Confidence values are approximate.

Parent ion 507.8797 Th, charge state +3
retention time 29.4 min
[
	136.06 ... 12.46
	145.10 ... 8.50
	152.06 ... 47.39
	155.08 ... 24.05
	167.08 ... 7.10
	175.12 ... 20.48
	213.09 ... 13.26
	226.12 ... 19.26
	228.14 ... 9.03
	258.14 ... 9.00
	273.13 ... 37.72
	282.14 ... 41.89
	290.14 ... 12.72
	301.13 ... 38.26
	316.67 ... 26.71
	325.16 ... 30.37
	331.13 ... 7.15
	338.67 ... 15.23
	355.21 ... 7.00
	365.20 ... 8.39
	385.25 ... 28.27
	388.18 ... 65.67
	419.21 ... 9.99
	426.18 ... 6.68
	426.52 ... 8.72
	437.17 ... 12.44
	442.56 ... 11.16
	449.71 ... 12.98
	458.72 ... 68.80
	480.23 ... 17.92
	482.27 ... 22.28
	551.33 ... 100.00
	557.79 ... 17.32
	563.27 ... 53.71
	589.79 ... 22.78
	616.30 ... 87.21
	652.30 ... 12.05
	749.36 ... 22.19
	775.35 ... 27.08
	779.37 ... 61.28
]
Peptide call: ARHDT(+79.97)PDPS(+79.97)PLR
P(correct): 99%
Mods: phosphorylation on T5 and phosphorylation on S9
Species: Homo sapiens
Peak identities:
175.12  y1
228.14  b2
282.14  b5-H3PO4²⁺
325.16  y5²⁺
331.13  b5²⁺
365.20  b3
385.25  y3
388.18  b7-H3PO4²⁺
437.17  b7²⁺
480.23  b4
551.33  y5-H3PO4
563.27  b5-H3PO4
775.35  b7-H3PO4

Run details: Taxon: Homo sapiens. The sample: material: cancer cell line. Proteins were digested with trypsin. MS used: Q Exactive Plus.